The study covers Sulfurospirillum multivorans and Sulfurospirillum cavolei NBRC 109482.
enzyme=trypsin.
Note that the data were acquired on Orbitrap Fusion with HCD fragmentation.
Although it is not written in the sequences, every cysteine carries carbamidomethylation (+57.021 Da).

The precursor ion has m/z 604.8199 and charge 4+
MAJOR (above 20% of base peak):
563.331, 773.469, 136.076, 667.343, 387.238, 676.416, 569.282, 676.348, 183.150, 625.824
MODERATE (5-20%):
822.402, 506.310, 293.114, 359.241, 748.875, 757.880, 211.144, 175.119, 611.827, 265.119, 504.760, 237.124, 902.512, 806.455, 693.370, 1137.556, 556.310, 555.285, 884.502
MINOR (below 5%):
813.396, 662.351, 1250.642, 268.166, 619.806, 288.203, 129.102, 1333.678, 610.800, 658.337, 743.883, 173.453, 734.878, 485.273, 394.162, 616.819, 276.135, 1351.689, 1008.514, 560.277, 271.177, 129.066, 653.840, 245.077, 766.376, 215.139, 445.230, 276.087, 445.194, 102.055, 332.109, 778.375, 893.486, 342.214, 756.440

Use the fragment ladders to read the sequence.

Given a precursor m/z of 604.8199 and a charge of 4+, the neutral mass equals 2415.250 Da.

Beginning at water plus a proton (19.018), read the y ions from the C-terminus:
y1 175.119: +156.101 = R
y2 288.203: +113.084 = L/I
y3 359.241: +71.038 = A
y4 506.310: +147.069 = F
y5 563.331: +57.021 = G
y6 676.416: +113.085 = L/I
y7 773.469: +97.053 = P
y8 902.512: +129.043 = E
The last y ion falls 1513.75 short of MH+, which corresponds to residues left unassigned

From the N-terminus, the b series, with one proton (1.007) as its origin:
b 129.066: +128.059 = a gap, perhaps Q, or A + G
b 485.273: +356.207 = residues left unassigned
b 556.310: +71.037 = A
b 693.370: +137.060 = H
b 806.455: +113.085 = L/I
b 893.486: +87.031 = S
b 1008.514: +115.028 = D
b 1137.556: +129.042 = E
b 1250.642: +113.086 = L/I
b 1351.689: +101.047 = T

Joining the ladders at b 1351.689 and y 902.512: 163.06 = Y

These steps get as far as {128.059}{356.207}AHLSDELTYEPLGFALR, leaving the gaps open. Mass does not tell L from I, so L stands for either.

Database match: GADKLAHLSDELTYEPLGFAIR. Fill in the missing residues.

128.059: GA, 128.059 by calculation
356.207: DKL, 356.206 by calculation
Calculated mass 2415.243 Da; observed 2415.250 Da.

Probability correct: 99%
Interpreted peaks: 102.06 -> immonium E; 129.07 -> b2; 136.08 -> immonium Y; 175.12 -> y1; 183.15 -> internal-PL-CO; 211.14 -> internal-PL; 215.14 -> internal-LT; 237.12 -> internal-TY-CO; 245.08 -> internal-DE; 265.12 -> internal-TY; 268.17 -> internal-PLG; 271.18 -> y2-NH3; 276.14 -> internal-GFA; 288.20 -> y2; 293.11 -> internal-YE; 332.11 -> internal-SDE; 342.21 -> y3-NH3; 359.24 -> y3; 387.24 -> y7^2; 394.16 -> internal-TYE; 445.19 -> internal-LSDE; 485.27 -> b5; 504.76 -> b10^2; 506.31 -> y4; 556.31 -> b6; 560.28 -> b11-H2O^2; 563.33 -> y5; 569.28 -> b11^2; 616.82 -> b12-H2O^2; 625.82 -> b12^2; 667.34 -> b13-H2O^2; 676.35 -> b13^2; 676.42 -> y6; 693.37 -> b7; 748.88 -> b14-H2O^2; 756.44 -> y7-NH3; 757.88 -> b14^2; 773.47 -> y7; 806.46 -> b8; 813.40 -> b15-H2O^2; 822.40 -> b15^2; 884.50 -> y8-H2O; 893.49 -> b9; 902.51 -> y8; 1008.51 -> b10; 1137.56 -> b11; 1250.64 -> b12; 1333.68 -> b13-H2O; 1351.69 -> b13